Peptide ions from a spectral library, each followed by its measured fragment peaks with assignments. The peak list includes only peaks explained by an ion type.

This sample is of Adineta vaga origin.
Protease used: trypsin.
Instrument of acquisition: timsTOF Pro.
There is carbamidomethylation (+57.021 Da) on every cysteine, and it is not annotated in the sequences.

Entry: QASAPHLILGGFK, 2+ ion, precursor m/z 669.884
269.126  7 b3-H2O+
340.161  16 b4-H2O+
351.205  6 y3+
408.226  11 y4+
491.303  22 y9++
514.289  10 b11-H2O++
521.309  34 y5+
561.334  5 y11-H2O++
575.256  24 b6-NH3+
605.850  9 y12++
634.392  21 y6+
660.877  74 parent-H2O++
661.375  85 parent-NH3++
661.873  100 parent-NH3++ iso1
687.356  5 b7-H2O+
688.339  18 b7-NH3+
747.476  21 y7+
800.442  6 b8-H2O+
801.433  12 b8-NH3+
818.446  7 b8+
884.542  26 y8+
913.526  5 b9-H2O+
914.507  6 b9-NH3+
981.585  39 y9+
982.590  40 y9+ iso1
1052.626  5 y10+
1139.646  7 y11+
Estimated confidence: firm

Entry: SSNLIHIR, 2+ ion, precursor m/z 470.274
228.137  2 NL internal
251.151  6 IH internal
271.103  8 b3-H2O+
272.090  3 b3-NH3+
288.205  5 y2+
289.113  7 b3+
364.236  5 LIH internal
374.206  7 b7-H2O++
383.242  7 y6++
402.201  15 b4+
408.236  17 y3-NH3+
418.243  7 y7-NH3++
425.263  65 y3+
426.761  6 y7++
478.277  3 NLIH internal
521.322  14 y4-NH3+
538.346  100 y4+
624.347  4 a6+
634.412  2 y5-NH3+
651.432  53 y5+
652.340  6 b6+
748.444  8 y6-NH3+
765.471  57 y6+
835.478  4 y7-NH3+
852.510  3 y7+
Estimated confidence: good
Also possible: SSNIIHIR - speculative

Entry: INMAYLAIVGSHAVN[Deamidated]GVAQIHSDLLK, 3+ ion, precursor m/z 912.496
228.135  28 b2+
348.193  12 y6-NH3++
359.177  40 b3+
430.220  20 b4+
480.192  57 NMAY internal
575.338  21 y5+
576.248  23 b5-NH3+
593.275  47 b5+
689.340  15 b6-NH3+
706.356  36 b6+
712.396  22 y6+
760.369  23 b7-NH3+
777.397  67 b7+
793.100  10 y23+++
801.932  16 y15++
806.898  11 b16++
825.485  45 y7+
836.452  13 y16-H2O++
873.449  15 b8-NH3+
873.968  23 y17++
882.951  17 b18-H2O++
914.493  66 y18-H2O++
914.983  23 y18-NH3++
923.495  47 y18++
923.996  86 y18++ iso1
980.037  60 y19++
1015.555  97 y20++
1024.582  21 y9+
1063.107  19 y21-H2O++
1072.098  44 y21++
1072.605  88 y21++ iso1
1116.084  14 b22-NH3++
1153.630  100 y22++
1189.143  30 y23++
1229.620  14 b24-H2O++
1254.667  45 y24++
1295.699  25 y12+
1311.692  25 y25++
Estimated confidence: good

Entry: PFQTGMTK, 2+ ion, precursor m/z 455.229
217.134  8 a2+
245.130  7 b2+
248.162  9 y2+
276.136  3 FQ internal
287.138  4 QTG internal
324.163  6 y6-H2O++
361.189  3 y3-H2O+
373.190  6 b3+
379.203  4 y3+
418.180  6 QTGM internal
436.222  28 y4+
474.238  3 b4+
513.246  4 b5-H2O+
514.232  2 b5-NH3+
519.258  9 y5-H2O+
520.241  3 y5-NH3+
531.260  13 b5+
537.269  49 y5+
647.319  25 y6-H2O+
648.305  52 y6-NH3+
662.297  4 b6+
665.331  69 y6+
745.338  4 b7-H2O+
794.389  11 y7-H2O+
795.379  9 y7-NH3+
812.398  100 y7+
Estimated confidence: firm

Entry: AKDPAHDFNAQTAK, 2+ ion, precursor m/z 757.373
306.155  8 PAH internal
315.167  34 b3+
319.199  15 y3+
421.181  4 DPAH internal
430.232  5 y4-NH3+
516.251  9 y9++
516.750  10 y9++ iso1
518.298  17 y5+
598.279  17 b11++
600.294  100 y11++
620.314  23 b6+
632.340  9 y6+
640.294  10 b12-NH3++
648.803  17 b12++
657.811  63 y12++
675.314  6 b13-H2O++
682.295  6 PAHDFN internal
684.323  19 b13++
713.352  5 y13-NH3++
721.856  8 y13++
735.344  11 b7+
748.368  36 parent-H2O++
779.406  26 y7+
877.405  5 y8-NH3+
894.429  38 y8+
996.456  6 b9+
1031.490  26 y9+
1199.575  23 y11+
Estimated confidence: firm